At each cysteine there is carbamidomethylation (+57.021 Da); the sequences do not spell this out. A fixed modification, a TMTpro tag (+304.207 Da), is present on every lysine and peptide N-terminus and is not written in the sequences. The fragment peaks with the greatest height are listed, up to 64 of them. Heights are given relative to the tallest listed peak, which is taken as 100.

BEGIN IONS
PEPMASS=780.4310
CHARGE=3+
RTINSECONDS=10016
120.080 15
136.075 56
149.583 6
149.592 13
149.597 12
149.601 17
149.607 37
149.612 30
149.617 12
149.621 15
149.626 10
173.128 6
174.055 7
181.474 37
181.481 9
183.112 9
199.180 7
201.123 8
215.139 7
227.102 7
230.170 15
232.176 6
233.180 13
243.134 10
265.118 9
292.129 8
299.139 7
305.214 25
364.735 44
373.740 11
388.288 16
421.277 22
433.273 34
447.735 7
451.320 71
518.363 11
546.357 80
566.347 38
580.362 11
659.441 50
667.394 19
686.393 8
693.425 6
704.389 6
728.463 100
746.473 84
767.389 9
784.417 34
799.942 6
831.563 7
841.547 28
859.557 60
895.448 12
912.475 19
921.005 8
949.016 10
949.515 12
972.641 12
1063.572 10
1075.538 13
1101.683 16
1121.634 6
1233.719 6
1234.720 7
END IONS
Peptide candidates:
* GALLSLIEYYQW(diox)DK (confidence 0.90)
Modified residues: dioxidation on W12
Calculated mass: 2338.2706 Da
Error: +0.2 ppm
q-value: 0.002
Peaks accounted for:
136.075 imm. Y
173.128 int(LS-CO)
183.112 int(LS-H2O)
201.123 int(LS)
215.139 int(IE-CO)
243.134 int(IE)
292.129 int(YQ)
305.214 intact tag
433.273 b2+
447.735 y4-H2O++
451.320 y1+
518.363 a3+
546.357 b3+
566.347 y2+
659.441 b4+
728.463 b5-H2O+
746.473 b5+
767.389 y3-NH3+
784.417 y3+
831.563 a6+
841.547 b6-H2O+
859.557 b6+
895.448 y4-NH3+
912.475 y4+
972.641 b7+
1075.538 y5+
1101.683 b8+

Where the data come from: The study's record names Homo sapiens and Mus musculus. Recorded for this sample: run type: fraction series; material: hippocampus; tmt channels: wild type and Crbn knockout mice (4 each); fraction: 10. Protein cleavage by trypsin. Peptides were fragmented with HCD and the spectra were recorded on Orbitrap Eclipse.